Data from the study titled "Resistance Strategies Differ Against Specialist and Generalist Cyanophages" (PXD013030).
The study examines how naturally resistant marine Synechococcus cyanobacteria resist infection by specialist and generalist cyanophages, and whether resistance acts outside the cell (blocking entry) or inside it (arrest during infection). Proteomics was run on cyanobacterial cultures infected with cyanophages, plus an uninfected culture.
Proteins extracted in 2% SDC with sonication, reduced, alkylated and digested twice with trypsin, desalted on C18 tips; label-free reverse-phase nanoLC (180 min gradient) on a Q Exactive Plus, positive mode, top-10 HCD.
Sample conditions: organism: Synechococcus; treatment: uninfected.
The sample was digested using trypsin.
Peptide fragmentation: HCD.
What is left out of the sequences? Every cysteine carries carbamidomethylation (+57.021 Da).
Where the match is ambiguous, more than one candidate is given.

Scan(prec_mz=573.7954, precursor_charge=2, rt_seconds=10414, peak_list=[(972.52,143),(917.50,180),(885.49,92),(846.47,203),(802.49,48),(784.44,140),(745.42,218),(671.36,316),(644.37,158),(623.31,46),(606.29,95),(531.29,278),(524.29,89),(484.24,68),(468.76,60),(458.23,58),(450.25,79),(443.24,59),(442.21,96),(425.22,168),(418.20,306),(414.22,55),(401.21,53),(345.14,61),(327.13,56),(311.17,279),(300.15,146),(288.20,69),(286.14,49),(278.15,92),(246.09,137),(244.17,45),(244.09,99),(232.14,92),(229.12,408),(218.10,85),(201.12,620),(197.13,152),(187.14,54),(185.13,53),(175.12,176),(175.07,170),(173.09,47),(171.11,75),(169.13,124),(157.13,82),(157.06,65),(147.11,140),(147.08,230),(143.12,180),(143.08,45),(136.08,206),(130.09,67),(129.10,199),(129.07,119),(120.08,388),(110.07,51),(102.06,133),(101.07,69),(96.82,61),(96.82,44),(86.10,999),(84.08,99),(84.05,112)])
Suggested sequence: SSSTIFVFMK (99%)
Mods: none; Formula: C53H83N11O15S; Calculated mass: 1145.5791 Da; Matched intensity: 39%; Bond coverage: 8 of 9; Peptide ends: one end was not made by the enzyme; Stretches of unproven order: none
Ions assigned: 147.11 y1 | 278.15 y2 | 425.22 y3 | 524.29 y4 | 671.36 y5 | 784.44 y6 | 885.49 y7 | 443.24 y7++ | 972.52 y8 | 175.07 b2 | 129.10 y1-H2O | 130.09 y1-NH3 | 157.06 b2-H2O | 244.09 b3-H2O | 345.14 b4-H2O | 458.23 b5-H2O | 147.08 a2 | 84.08 K-NH3 immonium | 86.10 L/I immonium | 120.08 F immonium